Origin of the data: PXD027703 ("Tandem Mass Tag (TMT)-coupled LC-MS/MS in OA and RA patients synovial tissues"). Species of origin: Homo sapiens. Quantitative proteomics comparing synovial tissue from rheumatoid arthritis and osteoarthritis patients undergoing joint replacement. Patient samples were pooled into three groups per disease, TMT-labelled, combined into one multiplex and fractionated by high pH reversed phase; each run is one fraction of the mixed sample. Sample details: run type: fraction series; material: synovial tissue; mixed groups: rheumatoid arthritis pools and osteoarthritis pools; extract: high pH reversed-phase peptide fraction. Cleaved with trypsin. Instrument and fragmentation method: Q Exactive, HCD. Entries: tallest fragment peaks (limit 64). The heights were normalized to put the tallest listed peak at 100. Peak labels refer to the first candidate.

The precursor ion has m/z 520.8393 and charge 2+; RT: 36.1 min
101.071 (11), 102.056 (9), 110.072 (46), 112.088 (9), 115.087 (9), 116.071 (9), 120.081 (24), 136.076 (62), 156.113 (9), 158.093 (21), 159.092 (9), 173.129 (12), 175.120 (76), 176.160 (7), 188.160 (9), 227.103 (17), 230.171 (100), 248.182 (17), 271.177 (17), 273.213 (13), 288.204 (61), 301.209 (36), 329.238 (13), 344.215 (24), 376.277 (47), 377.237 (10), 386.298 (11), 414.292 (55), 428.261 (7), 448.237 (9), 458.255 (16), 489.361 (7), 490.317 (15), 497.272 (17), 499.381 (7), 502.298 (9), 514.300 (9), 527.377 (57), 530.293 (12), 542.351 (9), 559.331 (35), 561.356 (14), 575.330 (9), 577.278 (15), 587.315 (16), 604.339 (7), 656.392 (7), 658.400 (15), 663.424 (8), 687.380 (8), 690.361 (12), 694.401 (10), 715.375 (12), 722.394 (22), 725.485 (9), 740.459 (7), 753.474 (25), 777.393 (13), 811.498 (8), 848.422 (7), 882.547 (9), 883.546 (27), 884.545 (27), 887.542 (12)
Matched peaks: 230.17 tag ion, 175.12 y1, 288.20 y2, 527.38 b3, 414.29 b2, 301.21 b1, 753.47 b5, 158.09 y1-NH3, 271.18 y2-NH3, 497.27 y4-NH3, 273.21 a1, 386.30 a2, 514.30 y4, 112.09 R-NH3 immonium, 102.06 E immonium, 499.38 a3
Top hit: (tmt)-ALLPELR
Probability: 0.50
Lower-ranked matches: (tmt)-AIIPELR (0.50)
The sequence fits with Ile and with Leu.